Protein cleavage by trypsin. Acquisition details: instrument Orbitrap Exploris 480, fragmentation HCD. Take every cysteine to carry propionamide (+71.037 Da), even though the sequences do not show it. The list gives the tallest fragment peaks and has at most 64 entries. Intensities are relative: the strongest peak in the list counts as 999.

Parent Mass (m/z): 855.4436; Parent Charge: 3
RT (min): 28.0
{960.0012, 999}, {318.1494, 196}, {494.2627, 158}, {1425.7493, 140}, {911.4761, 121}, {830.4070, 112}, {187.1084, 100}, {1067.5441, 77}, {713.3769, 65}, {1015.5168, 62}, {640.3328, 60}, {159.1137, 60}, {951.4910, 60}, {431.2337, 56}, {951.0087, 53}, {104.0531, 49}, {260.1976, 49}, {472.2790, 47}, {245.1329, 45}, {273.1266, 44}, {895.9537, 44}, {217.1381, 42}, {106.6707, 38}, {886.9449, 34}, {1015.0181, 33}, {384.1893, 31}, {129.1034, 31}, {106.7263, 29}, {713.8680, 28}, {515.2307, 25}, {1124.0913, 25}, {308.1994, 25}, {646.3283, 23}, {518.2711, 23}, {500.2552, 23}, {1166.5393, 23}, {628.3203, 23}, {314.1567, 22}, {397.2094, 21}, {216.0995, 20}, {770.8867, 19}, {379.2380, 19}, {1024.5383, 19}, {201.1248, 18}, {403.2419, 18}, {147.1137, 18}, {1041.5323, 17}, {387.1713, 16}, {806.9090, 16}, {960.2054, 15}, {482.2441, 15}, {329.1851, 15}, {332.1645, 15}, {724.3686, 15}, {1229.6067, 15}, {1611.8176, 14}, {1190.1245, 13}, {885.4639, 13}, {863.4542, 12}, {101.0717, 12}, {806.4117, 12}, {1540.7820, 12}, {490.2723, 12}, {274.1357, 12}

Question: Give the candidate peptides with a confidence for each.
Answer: SVMLSQPPLADPVSQERQEPDLK (99%)

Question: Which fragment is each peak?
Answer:
Imm-Q	101.07
Imm-M	104.05
y1-H2O	129.10
y1	147.11
a2	159.11
b2	187.11
internal LS	201.12
internal SQ	216.10
internal ML-CO	217.14
internal ML	245.13
y2	260.20
internal PPL	308.20
internal MLS-H2O	314.16
b3	318.15
internal LSQ	329.19
internal MLS	332.16
internal PPLA	379.24
internal PLAD	397.21
a4	403.24
b4	431.23
y4	472.28
a5	490.27
internal PPLAD	494.26
b5-H2O	500.26
b5	518.27
b6-H2O	628.32
b6	646.33
y12^2+	713.38
y13^2+	770.89
y14^2+	806.41
y14^2+ isotope	806.91
y16^2+	911.48
y17-H2O^2+	951.01
y17-NH3^2+	951.49
y17^2+	960.00
y18-H2O^2+	1015.02
y18-NH3^2+	1015.52
b10	1024.54
y19^2+	1067.54
y20^2+	1124.09
y10	1229.61
y12	1425.75
y13	1540.78
y14	1611.82

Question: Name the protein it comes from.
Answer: Methyl-viologen-reducing hydrogenase, delta subunit (SAMN02745219_00995, A0A1M6DTN6, Desulfofundulus thermosubterraneus), residues 2 to 24.

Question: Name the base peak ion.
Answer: m/z 960.0012 is identified as y17^2+, representing the last 17 residues (PPLADPVSQERQEPDLK), charge 2+.

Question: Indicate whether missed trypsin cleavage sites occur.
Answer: Missed after R17; count 1.